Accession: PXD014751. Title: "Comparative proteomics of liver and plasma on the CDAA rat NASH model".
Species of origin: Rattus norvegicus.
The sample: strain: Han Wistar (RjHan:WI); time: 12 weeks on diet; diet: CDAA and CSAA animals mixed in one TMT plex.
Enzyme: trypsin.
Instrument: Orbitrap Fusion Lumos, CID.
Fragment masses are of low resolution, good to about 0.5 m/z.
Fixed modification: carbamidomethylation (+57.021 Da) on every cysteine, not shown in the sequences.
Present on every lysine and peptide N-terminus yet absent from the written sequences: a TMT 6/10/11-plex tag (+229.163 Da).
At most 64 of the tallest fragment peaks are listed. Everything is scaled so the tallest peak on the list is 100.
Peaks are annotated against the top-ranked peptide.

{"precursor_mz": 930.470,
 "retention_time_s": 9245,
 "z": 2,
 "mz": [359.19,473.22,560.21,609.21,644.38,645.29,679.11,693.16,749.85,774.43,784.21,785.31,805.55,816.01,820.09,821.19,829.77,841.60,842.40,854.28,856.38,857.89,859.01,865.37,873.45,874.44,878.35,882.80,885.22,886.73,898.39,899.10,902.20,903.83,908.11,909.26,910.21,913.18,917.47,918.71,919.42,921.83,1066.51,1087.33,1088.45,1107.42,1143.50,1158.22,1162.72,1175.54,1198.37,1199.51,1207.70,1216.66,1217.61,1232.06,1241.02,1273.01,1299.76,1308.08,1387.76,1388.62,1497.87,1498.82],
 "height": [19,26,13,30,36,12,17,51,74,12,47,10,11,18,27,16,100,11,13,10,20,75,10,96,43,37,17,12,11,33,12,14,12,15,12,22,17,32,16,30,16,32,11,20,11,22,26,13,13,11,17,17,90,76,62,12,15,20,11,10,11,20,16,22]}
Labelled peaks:
ion	m/z
y6	644.38
y8	874.44
y12	1387.76
b3	473.22
b6	873.45
b9	1216.66
b11^2	693.16
b12	1497.87
b6-17	856.38
b9-17	1199.51
p-18^2	921.83
y6 13C	645.29
b9 13C	1217.61
Interpretation: AGDREDITEPAICAL [confident, 99%]
Elemental formula: C75[13C]4H131N20[15N]O28S
Theoretical neutral mass: 1858.9298 Da
Share of listed intensity explained: 26%
Cleavages seen: 6 of 14
Protein: Catenin beta-1 (Ctnnb1, Q9WU82)
Protein's organism: Rattus norvegicus
Observed mass: 1858.925 Da
Specificity: one end was not made by the enzyme